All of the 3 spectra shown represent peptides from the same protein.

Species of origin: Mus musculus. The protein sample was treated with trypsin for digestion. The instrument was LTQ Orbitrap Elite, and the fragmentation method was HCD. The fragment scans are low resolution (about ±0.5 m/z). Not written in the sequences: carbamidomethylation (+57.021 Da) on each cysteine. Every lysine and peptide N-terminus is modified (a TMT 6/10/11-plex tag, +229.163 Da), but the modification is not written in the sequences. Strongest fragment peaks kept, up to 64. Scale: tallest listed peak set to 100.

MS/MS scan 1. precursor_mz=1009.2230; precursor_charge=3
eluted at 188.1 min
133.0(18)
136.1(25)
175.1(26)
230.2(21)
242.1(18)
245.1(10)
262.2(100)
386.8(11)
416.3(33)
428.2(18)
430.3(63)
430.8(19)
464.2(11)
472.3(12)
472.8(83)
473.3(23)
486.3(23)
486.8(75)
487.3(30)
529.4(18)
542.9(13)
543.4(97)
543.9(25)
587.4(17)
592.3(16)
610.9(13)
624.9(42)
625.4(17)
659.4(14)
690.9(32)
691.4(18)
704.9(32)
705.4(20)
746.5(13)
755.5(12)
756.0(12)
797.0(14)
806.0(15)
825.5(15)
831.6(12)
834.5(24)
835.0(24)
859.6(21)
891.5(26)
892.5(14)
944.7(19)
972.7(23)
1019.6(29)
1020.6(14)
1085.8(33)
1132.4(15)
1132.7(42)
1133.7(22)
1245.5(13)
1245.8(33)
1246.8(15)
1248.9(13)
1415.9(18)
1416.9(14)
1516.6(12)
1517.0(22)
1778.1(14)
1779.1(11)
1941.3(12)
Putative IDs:
1. KQGSILYCTTGIILQWLQSDSR (confident, 99%)
Marked peaks:
136.1 → Y immonium
175.1 → y1
245.1 → y2-NH3
262.2 → y2
386.8 → b3^2
430.3 → b4^2
464.2 → y4
486.8 → b5^2
543.4 → b6^2
587.4 → b1
592.3 → y5
624.9 → b7^2
704.9 → b8^2
705.4 → y6
755.5 → b9^2 or b3-NH3
806.0 → b10^2
825.5 → b11-H2O^2
831.6 → a4
834.5 → b11^2
859.6 → b4
891.5 → y7
892.5 → y7 M+1
944.7 → a5
972.7 → b5
1019.6 → y8
1020.6 → y8 M+1
1085.8 → b6
1132.7 → y9
1133.7 → y9 M+1
1245.8 → y10
1246.8 → y10 M+1
1248.9 → b7
1415.9 → y12
1416.9 → y12 M+1
1517.0 → y13
1778.1 → y15
1779.1 → y15 M+1

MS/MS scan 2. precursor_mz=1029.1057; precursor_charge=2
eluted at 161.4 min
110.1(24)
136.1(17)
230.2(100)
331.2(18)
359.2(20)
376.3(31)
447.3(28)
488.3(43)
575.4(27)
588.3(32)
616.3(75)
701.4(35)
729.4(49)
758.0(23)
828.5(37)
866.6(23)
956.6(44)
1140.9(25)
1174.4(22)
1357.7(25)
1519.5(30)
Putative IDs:
1. EEQIVQLLNSVQAK (confident, 99%)
Marked peaks:
331.2 → a1
359.2 → b1
376.3 → y1
447.3 → y2
488.3 → b2
575.4 → y3
588.3 → a3
616.3 → b3
701.4 → a4
729.4 → b4
828.5 → b5
956.6 → b6

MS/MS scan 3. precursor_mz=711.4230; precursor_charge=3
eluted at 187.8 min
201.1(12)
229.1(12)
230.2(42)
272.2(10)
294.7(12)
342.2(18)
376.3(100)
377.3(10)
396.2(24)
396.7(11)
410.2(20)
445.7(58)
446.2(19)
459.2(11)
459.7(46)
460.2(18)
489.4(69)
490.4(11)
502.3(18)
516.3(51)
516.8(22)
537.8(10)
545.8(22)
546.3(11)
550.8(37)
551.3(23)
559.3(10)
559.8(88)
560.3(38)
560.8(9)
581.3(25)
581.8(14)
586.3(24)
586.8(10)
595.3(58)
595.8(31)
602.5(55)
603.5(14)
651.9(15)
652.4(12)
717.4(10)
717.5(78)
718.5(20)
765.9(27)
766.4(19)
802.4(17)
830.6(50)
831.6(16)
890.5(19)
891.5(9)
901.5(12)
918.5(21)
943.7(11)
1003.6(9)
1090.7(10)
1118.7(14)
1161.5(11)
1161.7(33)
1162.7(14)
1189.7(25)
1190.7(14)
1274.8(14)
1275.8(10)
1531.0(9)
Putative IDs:
1. SRDCAVLSAILDLIK (confident, 99%)
Marked peaks:
294.7 → b3^2
376.3 → y1
377.3 → y1 M+1
410.2 → b5^2
459.7 → b6^2
489.4 → y2
490.4 → y2 M+1
516.3 → b7^2
559.8 → b8^2
586.3 → b9-H2O^2
595.3 → b9^2
602.5 → y3
603.5 → y3 M+1
651.9 → b10^2
717.5 → y4
718.5 → y4 M+1
765.9 → b12^2
802.4 → b5-NH3
830.6 → y5
831.6 → y5 M+1
890.5 → a6
901.5 → b6-NH3
918.5 → b6
943.7 → y6
1118.7 → b8
1189.7 → b9
1190.7 → b9 M+1
1531.0 → b12

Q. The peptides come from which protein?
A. ATP-dependent DNA/RNA helicase DHX36 (Dhx36, Q8VHK9).

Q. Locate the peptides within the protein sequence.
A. EEQIVQLLNSVQAK (85-98), KQGSILYCTTGIILQWLQSDSR (296-317), SRDCAVLSAILDLIK (967-981).

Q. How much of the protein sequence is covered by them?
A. A total of 51 of 1001 residues (5%).